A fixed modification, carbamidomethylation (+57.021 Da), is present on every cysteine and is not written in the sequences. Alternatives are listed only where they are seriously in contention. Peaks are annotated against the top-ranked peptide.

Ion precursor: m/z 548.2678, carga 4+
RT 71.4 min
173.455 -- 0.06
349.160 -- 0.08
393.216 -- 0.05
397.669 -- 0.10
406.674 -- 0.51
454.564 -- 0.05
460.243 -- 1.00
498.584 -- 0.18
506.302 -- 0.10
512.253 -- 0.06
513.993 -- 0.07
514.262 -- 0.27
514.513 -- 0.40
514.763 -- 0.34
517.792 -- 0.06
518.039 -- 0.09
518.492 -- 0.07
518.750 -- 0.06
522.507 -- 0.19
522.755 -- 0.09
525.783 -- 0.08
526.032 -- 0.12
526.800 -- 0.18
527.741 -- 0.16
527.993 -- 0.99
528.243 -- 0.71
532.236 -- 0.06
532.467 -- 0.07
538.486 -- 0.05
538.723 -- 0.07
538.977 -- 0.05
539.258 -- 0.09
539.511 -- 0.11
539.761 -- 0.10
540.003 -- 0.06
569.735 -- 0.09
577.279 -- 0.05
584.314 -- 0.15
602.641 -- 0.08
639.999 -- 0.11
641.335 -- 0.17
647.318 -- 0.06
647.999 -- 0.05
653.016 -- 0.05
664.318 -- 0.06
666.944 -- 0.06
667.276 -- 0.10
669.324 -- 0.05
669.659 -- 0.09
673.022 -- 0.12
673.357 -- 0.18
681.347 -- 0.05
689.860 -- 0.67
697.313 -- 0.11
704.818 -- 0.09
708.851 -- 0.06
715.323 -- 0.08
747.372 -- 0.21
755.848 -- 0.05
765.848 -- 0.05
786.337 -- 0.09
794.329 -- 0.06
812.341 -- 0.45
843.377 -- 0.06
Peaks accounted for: 393.216 [y3+ +VM(+15.99)K], 506.302 [y4+ +L], 526.800 [y8++], 584.314 [y9++ +D], 641.335 [y10++ +N], 689.860 [y11++ +P], 460.243 [y11+++], 747.372 [y12++ +D], 498.584 [y12+++], 697.313 [b6+], 349.160 [b6++], 812.341 [b7+ +D], 406.674 [b7++], 569.735 [b10++ +PND], 786.337 [b13++ +NRY], 681.347 [y11-NH3++], 794.329 [b7-H2O+], 397.669 [b7-H2O++]
What it could be: {"SIHETEDPNDNRYLLVM(+15.99)K": "near certain"}
PTMs: oxidation on M17
Calculated monoisotopic mass: 2189.0423 Da
Bond coverage: 8 of 17
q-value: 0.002
Species: Mus musculus
Cleavage: one end was not made by the enzyme

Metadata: Species sampled: Mus musculus. Experimental condition: run type: fraction series; strain: C57BL/6; material: hippocampus; extract: synaptosome fraction; treatment: DSSO cross-linking; fraction: SCX fraction 17. For digestion, trypsin was used. Instrument: LTQ Orbitrap Elite; fragmentation: CID.